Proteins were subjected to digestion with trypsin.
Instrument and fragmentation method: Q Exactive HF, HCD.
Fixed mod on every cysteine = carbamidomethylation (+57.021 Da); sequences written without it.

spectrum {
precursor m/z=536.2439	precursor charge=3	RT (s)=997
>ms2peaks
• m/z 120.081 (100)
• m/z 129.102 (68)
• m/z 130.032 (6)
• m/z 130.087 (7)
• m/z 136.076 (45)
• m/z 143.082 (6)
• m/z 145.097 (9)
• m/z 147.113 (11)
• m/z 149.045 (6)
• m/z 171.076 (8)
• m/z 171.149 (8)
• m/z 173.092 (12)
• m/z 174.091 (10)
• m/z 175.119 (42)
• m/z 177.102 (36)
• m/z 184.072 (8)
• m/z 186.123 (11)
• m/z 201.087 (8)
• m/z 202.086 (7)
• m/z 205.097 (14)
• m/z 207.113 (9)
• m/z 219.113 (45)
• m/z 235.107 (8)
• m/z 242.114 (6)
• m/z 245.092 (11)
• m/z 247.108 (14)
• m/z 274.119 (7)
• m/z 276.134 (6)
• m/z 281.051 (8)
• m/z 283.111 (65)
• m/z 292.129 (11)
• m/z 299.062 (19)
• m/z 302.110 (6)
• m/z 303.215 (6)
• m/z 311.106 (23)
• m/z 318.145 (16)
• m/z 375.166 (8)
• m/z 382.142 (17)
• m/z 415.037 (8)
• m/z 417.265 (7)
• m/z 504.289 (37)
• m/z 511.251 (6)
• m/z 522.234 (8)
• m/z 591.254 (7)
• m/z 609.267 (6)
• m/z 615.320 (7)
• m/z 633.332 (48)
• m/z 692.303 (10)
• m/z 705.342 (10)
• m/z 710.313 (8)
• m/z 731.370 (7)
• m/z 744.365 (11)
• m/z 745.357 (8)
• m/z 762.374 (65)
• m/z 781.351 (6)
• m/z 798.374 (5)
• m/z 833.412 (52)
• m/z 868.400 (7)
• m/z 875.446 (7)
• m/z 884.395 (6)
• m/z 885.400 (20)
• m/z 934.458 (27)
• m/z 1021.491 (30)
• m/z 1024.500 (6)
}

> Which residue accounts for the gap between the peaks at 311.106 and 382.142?
The match is alanine (A): gap 71.036, residue mass 71.037.

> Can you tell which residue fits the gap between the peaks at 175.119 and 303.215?
The match is lysine (K): gap 128.096, residue mass 128.095.

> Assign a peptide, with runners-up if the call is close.
M(+15.99)YAGFSTAEESNKR
Assignment confidence: firm

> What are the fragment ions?
immonium F	120.081
immonium Y	136.076
int(TA-CO)	145.097
int(TA)	173.092
y1	175.119
int(GF-CO)	177.102
int(AE)	201.087
int(GF)	205.097
int(YA-CO)	207.113
int(YA)	235.107
b2-CH4SO	247.108
int(AGF)	276.134
a2	283.111
int(YAG)	292.129
y2	303.215
b2	311.106
b3-CH4SO	318.145
b4-CH4SO	375.166
b3	382.142
y4	504.289
y9^2+	511.251
b5-CH4SO	522.234
b6-CH4SO	609.267
y5-H2O	615.320
y5	633.332
b7-CH4SO	710.313
y6-H2O	744.365
y6	762.374
b8-CH4SO	781.351
y7	833.412
y8	934.458
y9	1021.491

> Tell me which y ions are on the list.
y1, y2, y4, y5, y6, y7, y8 and y9.

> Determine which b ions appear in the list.
b2 and b3.

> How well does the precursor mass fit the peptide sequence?
Error +0.3 ppm vs. calculated m/z 536.2437.